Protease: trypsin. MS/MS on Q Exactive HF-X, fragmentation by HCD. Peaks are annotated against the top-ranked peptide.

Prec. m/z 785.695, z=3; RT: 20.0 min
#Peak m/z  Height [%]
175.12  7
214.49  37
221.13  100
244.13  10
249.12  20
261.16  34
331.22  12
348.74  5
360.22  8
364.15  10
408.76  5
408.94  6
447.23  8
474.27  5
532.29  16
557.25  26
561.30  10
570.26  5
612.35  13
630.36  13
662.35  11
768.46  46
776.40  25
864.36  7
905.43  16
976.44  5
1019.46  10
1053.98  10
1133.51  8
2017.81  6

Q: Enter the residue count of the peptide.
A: A total of 20 residues.

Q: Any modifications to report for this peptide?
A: No modification to report.

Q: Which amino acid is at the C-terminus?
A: K, that is, lysine.

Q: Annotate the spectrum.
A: 261.16 y2; 360.22 y3; 474.27 y4; 561.30 y5; 662.35 y6; 776.40 y7; 905.43 y8; 1019.46 y9; 1133.51 y10; 1053.98 y18^2; 249.12 b2; 364.15 b3; 864.36 b7; 244.13 y2-NH3; 221.13 a2

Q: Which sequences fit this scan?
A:
1. TFDNEKEKETNNENTSNVNK [confident, 99%]